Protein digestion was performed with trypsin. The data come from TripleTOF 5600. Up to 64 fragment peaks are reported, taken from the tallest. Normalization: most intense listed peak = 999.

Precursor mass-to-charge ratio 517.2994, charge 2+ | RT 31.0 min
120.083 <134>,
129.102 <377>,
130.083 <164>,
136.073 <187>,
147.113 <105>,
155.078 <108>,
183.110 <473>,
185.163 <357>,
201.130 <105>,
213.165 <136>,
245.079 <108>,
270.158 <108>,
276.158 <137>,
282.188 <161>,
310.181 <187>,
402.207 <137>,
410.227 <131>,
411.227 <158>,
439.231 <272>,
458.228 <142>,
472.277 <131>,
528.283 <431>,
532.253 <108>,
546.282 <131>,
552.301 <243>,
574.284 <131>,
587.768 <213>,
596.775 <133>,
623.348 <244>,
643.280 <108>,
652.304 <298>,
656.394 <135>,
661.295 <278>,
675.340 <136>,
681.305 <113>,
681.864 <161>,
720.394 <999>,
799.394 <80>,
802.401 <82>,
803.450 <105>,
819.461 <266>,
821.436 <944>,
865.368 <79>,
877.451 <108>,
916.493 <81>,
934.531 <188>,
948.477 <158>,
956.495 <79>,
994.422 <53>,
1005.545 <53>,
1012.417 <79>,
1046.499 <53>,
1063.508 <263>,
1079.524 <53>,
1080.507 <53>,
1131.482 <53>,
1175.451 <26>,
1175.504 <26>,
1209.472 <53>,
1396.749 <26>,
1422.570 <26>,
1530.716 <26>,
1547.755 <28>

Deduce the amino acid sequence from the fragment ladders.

The precursor's neutral mass is 1032.584 Da, given m/z 517.2994 and charge 2+.

y series, read from the C-terminus, starting from water plus a proton (19.018):
y1 147.113: +128.095 = K
y2 276.158: +129.045 = E
y4 552.301: +276.143 = a gap consistent with L/I + Y
y5 623.348: +71.047 = A
y6 720.394: +97.046 = P
y7 821.436: +101.042 = T
y8 934.531: +113.095 = L/I
Taking the last y ion from MH+ leaves 99.06 = V

Reading, N- to C-terminus: VLTPA[gap 276.143]EK (unresolved stretches are given as masses). Any L could be I.

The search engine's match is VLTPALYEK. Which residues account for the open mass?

The gap of 276.143 is LY, calculated 276.147.
The whole peptide comes to 1032.586 Da, against 1032.584 measured.

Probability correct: 99%
Assignments: y1-H2O 129.102, imm. Y 136.073, y1 147.113, a2 185.163, b2 213.165, y2 276.158, y7 2+ 411.227, y4 552.301, y5 623.348, y6 720.394, y7 821.436, y8 934.531